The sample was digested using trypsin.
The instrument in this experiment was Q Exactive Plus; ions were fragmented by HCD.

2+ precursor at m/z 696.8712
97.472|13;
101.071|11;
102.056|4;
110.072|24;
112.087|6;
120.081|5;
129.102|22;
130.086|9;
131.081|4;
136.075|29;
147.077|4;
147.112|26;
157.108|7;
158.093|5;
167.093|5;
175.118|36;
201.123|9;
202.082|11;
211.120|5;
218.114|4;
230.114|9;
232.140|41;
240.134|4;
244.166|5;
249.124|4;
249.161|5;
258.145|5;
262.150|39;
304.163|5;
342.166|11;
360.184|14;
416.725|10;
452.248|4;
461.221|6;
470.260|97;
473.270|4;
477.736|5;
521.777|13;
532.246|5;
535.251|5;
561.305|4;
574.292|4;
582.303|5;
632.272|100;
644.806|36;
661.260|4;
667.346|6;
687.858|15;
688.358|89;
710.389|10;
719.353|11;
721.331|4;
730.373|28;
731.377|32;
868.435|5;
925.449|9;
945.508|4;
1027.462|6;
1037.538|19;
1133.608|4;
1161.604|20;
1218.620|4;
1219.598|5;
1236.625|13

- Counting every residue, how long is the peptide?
  Peptide length = 12 residues.

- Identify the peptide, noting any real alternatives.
  RAQPEHIISEGR
Confidence in the match: almost certain

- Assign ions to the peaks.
  imm Q 101.071
imm E 102.056
imm H 110.072
imm R-NH3 112.087
y1-H2O 157.108
y1-NH3 158.093
y1 175.118
b2-NH3 211.120
y2 232.140
b6++ 360.184
b7++ 416.725
b8++ 473.270
y5 561.305
y10-H2O++ 574.292
b5 582.303
precursor-H2O++ 687.858
precursor-NH3++ 688.358
b6 719.353
b8 945.508
y9 1037.538
a10 1133.608
b10 1161.604
b11 1218.620
y11-NH3 1219.598
y11 1236.625

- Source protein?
  3-mercaptopyruvate sulfurtransferase (Mpst, Q99J99), residues 282 to 293.

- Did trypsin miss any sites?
  1 left uncut: after R1.

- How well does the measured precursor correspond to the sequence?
  The theoretical value, m/z 696.8708, yields a relative error of +0.6 ppm.

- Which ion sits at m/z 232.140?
  At m/z 232.140 the ion is y2, which denotes the last 2 residues (GR), charge 1+.